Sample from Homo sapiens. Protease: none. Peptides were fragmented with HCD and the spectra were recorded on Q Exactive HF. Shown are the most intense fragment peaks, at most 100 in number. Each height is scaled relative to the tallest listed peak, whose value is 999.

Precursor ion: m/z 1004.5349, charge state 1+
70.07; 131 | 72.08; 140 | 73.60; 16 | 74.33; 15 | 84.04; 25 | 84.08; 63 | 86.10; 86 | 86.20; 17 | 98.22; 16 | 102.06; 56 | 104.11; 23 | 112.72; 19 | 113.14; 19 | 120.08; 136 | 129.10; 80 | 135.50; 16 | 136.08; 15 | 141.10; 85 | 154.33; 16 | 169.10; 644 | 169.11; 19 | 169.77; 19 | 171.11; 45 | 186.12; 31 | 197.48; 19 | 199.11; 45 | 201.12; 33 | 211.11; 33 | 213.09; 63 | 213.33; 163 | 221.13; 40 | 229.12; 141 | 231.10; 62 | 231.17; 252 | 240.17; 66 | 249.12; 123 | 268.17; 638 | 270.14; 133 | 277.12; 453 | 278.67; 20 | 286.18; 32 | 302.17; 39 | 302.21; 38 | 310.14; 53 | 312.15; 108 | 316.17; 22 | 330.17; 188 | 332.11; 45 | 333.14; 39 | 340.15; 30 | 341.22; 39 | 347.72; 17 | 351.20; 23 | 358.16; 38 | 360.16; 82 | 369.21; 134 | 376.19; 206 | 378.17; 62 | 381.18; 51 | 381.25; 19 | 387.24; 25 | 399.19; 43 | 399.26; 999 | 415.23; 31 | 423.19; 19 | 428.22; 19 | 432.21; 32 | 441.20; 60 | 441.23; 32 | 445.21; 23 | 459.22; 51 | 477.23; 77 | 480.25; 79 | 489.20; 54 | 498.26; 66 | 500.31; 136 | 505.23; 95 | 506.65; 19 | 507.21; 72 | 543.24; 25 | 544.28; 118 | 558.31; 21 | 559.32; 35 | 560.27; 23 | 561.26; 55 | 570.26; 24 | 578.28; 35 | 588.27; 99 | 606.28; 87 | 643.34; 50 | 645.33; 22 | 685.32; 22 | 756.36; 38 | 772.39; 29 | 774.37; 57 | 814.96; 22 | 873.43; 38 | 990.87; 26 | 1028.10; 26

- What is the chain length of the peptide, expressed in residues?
  The peptide has 9 residues.

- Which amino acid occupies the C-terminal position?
  Leucine or isoleucine, L/I.

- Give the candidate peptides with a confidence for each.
  FEVETPAVL
Confidence: very high, 99%

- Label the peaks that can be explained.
  399.26: y4; 268.17: int. PAV; 277.12: b2; 231.17: y2; 376.19: b3; 330.17: int. VET; 72.08: imm(V); 120.08: imm(F); 500.31: y5; 369.21: int. TPAV; 270.14: int. TPA; 70.07: imm(P); 249.12: a2; 312.15: int. VET-H2O; 588.27: b5-H2O; 505.23: b4; 606.28: b5; 86.10: imm(L/I); 477.23: a4; 774.37: b7; 102.06: imm(E); 399.19: int. ETPA; 756.36: b7-H2O; 873.43: b8; 302.21: y3; 358.16: int. EVE; 578.28: a5; 340.15: int. EVE-H2O; 84.04: imm(E-H2O); 685.32: b6-H2O; 381.25: y4-H2O

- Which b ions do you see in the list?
  b2, b3, b4, b5, b7 and b8.

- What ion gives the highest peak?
  The identity of the m/z 399.26 peak is y4: the last 4 residues (PAVL), charge 1+.

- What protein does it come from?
  Cyclin-G-associated kinase (GAK, O14976), residues 863 to 871.

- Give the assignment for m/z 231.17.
  The peak at m/z 231.17 is the ion y2, which here means the last 2 residues (VL), charge 1+.